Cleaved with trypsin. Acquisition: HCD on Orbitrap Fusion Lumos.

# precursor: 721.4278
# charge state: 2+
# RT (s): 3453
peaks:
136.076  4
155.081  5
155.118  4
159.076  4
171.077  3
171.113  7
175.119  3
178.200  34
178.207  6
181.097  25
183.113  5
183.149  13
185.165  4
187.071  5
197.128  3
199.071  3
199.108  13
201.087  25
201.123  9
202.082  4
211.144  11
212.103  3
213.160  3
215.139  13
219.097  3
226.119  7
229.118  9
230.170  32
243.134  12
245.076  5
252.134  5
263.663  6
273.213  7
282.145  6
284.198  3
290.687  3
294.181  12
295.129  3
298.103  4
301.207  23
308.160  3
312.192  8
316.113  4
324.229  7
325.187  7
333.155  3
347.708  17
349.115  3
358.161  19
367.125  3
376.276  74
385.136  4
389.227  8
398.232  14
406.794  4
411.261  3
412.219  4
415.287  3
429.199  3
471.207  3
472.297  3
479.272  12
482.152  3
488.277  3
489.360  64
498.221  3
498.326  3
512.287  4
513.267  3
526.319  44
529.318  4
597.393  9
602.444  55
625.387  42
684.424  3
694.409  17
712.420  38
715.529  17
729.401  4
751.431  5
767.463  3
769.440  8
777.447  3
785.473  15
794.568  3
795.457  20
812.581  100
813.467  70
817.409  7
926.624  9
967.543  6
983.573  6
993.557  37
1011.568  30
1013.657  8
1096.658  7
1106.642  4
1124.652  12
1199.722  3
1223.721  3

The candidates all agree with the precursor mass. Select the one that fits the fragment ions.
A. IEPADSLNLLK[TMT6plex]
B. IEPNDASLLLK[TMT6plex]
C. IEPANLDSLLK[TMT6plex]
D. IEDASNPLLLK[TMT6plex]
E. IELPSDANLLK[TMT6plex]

The answer is D.

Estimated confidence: 0.99
Peak annotations:
y5: 812.58
y1: 376.28
y2: 489.36
y3: 602.44
parent-H2O++: 712.42
whole tag: 230.17
b3: 358.16
y4: 715.53
a2: 215.14
b2: 243.13
y6: 926.62
y7: 1013.66
NPL internal: 325.19
PLL internal: 324.23
y5++: 406.79
EDA-H2O internal: 298.10
EDA internal: 316.11
SNPL internal: 412.22
y9: 1199.72
b4: 429.20
y7-H2O++: 498.33
b5-H2O: 498.22